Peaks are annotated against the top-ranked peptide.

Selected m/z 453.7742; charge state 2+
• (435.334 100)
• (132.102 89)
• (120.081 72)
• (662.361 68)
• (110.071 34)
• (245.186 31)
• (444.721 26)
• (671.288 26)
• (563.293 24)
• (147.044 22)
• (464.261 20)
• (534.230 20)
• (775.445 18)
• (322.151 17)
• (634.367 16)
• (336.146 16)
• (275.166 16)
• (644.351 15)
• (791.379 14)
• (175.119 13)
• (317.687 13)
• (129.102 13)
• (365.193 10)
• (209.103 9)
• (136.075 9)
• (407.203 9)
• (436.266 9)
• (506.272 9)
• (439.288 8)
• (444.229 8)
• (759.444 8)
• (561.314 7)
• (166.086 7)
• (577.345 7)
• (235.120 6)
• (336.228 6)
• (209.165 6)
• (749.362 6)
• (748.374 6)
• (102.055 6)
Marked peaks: y1 +L = 132.102; y2 +L = 245.186; b4 = 407.203; b5 +V = 506.272; b6 +G = 563.293; b7 +V = 662.361; b8 +L = 775.445; b7-H2O = 644.351; a7 = 634.367; HAVG internal = 365.193; PHAVGV internal = 561.314; imm H = 110.071
Leading candidate: TPHAVGVLL
How sure: 98%
Other possibilities: none
Formula: C42H71N11O11
Monoisotopic mass: 905.5335 Da
Explained intensity: 40%

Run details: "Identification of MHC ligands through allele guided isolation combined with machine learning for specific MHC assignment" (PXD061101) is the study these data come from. Source species: Homo sapiens. Sample conditions: strain: LP-1; material: cell line MHC class I immunopeptides; extract: 50% acetonitrile C18 elution. Protease: none. The mass spectrometer used was Q Exactive, with HCD as the fragmentation method.